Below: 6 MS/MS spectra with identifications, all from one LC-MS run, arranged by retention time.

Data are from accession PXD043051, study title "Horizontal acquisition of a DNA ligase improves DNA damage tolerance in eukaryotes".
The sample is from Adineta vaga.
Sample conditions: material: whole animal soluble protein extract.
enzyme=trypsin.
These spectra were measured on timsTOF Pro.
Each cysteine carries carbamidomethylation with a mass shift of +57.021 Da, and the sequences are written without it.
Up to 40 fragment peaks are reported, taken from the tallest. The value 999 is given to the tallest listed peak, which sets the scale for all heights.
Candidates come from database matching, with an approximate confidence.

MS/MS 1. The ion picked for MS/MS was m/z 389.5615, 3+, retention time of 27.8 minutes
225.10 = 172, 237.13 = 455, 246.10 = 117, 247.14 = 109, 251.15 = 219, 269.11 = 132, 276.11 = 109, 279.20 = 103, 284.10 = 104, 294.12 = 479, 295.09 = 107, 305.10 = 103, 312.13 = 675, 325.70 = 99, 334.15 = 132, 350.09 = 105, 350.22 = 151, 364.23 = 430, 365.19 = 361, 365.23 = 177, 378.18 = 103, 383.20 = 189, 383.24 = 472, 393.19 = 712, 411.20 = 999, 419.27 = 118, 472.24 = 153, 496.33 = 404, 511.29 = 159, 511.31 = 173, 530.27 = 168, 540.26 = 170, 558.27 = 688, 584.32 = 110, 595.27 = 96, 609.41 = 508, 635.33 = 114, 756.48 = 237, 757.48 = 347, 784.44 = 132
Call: SHSVFLIHVK
Estimated probability: 0.99
Fragment assignments:
b(2)+: 225.10
HV internal: 237.13
VF internal: 247.14
b(3)-H2O+: 294.12
b(3)+: 312.13
IHV internal: 350.22
LIH internal: 364.23
a(4)+: 383.20
y(3)+: 383.24
b(4)-H2O+: 393.19
b(4)+: 411.20
y(4)+: 496.33
a(5)+: 530.27
b(5)-H2O+: 540.26
b(5)+: 558.27
y(5)+: 609.41
y(6)+: 756.48
b(7)+: 784.44

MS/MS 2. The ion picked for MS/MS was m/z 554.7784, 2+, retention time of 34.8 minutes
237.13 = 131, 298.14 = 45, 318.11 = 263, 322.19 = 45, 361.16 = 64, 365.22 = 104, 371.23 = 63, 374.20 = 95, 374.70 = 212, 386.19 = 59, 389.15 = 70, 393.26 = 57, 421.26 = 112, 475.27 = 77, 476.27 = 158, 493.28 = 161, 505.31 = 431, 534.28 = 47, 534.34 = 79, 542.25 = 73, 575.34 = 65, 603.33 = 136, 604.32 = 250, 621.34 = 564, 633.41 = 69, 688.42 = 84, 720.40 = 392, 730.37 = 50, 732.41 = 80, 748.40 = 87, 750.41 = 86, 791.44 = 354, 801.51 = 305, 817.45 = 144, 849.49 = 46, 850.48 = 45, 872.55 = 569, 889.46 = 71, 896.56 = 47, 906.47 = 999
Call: AMDAVQQFAK
Estimated probability: 0.99
Fragment assignments:
b(3)+: 318.11
a(4)+: 361.16
y(3)+: 365.22
b(4)+: 389.15
y(4)-H2O+: 475.27
y(4)+: 493.28
y(5)-NH3+: 604.32
y(5)+: 621.34
y(6)+: 720.40
y(7)+: 791.44
y(8)+: 906.47

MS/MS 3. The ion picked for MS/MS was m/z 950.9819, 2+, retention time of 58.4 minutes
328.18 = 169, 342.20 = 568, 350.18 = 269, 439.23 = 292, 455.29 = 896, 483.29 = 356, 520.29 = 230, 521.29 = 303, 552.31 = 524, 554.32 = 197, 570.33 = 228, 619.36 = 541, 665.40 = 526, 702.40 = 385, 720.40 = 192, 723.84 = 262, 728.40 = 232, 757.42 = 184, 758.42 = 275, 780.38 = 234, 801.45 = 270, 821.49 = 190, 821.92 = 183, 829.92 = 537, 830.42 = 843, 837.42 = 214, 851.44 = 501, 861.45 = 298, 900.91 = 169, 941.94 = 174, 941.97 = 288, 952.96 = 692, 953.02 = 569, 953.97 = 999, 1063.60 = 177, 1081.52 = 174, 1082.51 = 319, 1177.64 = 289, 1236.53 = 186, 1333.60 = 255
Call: DIILIDDGSSDPDLKER
Estimated probability: 0.90
Fragment assignments:
b(3)+: 342.20
b(4)+: 455.29
b(6)-H2O+: 665.40
y(13)++: 723.84
y(6)+: 757.42
y(14)++: 780.38
parent-H2O++: 941.97
y(12)+: 1333.60

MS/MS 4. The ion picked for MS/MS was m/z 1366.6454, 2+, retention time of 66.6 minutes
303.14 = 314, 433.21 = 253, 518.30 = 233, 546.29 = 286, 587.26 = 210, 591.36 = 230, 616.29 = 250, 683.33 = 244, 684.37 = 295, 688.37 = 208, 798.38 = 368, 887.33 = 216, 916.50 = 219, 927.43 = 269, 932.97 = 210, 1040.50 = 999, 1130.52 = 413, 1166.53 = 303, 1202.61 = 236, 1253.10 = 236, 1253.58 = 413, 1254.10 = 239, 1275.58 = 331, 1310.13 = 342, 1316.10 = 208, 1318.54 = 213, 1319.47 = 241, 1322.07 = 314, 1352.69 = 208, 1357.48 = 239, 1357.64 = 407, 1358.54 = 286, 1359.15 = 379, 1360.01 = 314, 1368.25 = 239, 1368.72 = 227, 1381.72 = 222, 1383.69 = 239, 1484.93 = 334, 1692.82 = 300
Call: IDFVAHDEIPYGAEGSDDIYQHIK
Estimated probability: 0.90
Fragment assignments:
DFVA internal: 433.21
a(5)+: 518.30
b(5)+: 546.29
y(5)+: 688.37
b(7)+: 798.38
y(7)+: 916.50
b(8)+: 927.43
b(9)+: 1040.50
y(23)++: 1310.13
b(12)+: 1357.64
y(15)+: 1692.82

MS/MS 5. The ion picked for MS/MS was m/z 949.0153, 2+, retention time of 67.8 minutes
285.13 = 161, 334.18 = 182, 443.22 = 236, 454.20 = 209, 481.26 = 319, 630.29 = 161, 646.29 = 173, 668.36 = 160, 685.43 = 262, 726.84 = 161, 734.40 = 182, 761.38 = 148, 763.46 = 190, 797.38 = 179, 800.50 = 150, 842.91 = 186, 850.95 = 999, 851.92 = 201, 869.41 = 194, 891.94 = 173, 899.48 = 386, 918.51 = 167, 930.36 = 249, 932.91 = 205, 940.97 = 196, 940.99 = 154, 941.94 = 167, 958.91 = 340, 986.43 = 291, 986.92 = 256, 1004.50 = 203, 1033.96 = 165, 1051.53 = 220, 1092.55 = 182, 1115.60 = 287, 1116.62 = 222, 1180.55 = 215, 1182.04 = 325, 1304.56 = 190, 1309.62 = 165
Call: VPHFSTLSLDDQVALVR
Estimated probability: 0.90
Fragment assignments:
b(3)+: 334.18
y(6)+: 685.43
y(15)++: 850.95
y(16)++: 899.48
y(10)+: 1115.60

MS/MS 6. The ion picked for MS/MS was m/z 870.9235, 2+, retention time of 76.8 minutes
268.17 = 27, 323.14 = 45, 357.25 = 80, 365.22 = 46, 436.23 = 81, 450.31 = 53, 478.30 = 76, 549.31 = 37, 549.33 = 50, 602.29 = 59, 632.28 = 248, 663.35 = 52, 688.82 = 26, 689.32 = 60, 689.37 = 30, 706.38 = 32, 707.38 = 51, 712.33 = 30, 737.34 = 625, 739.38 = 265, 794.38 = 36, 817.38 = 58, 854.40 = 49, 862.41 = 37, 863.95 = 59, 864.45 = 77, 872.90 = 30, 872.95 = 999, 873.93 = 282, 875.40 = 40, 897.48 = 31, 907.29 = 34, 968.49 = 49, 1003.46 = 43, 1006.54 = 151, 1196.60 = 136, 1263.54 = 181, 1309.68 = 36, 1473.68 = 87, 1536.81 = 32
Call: GPIPLPDDDDSFDPIK
Estimated probability: 0.90
Fragment assignments:
b(3)+: 268.17
y(3)+: 357.25
b(4)+: 365.22
a(5)+: 450.31
b(5)+: 478.30
y(11)++: 632.28
y(12)++: 688.82
y(6)+: 706.38
y(13)++: 737.34
parent-NH3++: 862.41
y(11)+: 1263.54
y(13)+: 1473.68